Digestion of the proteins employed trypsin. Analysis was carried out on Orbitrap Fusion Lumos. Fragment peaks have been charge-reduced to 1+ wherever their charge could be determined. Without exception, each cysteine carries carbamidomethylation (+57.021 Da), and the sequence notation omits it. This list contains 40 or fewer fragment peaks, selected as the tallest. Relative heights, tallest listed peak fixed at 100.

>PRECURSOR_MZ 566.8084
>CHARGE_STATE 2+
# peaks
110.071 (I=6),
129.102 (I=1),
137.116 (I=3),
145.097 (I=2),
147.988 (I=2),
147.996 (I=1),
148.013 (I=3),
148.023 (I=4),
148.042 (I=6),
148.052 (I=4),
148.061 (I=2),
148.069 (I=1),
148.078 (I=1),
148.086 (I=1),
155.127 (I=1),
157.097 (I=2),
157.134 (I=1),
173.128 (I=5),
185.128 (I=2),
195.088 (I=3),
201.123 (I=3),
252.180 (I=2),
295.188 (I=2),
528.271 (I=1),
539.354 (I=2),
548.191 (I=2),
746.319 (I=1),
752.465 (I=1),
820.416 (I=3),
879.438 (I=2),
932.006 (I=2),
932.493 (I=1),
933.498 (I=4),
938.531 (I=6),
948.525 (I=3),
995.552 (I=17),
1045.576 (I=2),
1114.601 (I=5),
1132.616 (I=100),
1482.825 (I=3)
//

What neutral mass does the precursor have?
1131.602 Da = 2 × (m/z − 1.00728).

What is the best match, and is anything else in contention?
HGGENVAAVLR[Label:13C(6)15N(4)] (prob. 0.99)

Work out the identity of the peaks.
185.128 [y1 +R[Label:13C(6)15N(4)]]; 539.354 [y5]; 752.465 [y7 +NV]; 938.531 [y9 +GE]; 995.552 [y10 +G]; 195.088 [b2 +HG]; 1132.616 [parent]; 110.071 [Imm-H]

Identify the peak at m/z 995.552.
What appears at m/z 995.552 is y10, namely the last 10 residues (GGENVAAVLR), charge 1+.

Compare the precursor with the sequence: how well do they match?
That is an error of -0.2 ppm, since the calculated m/z is 566.8085.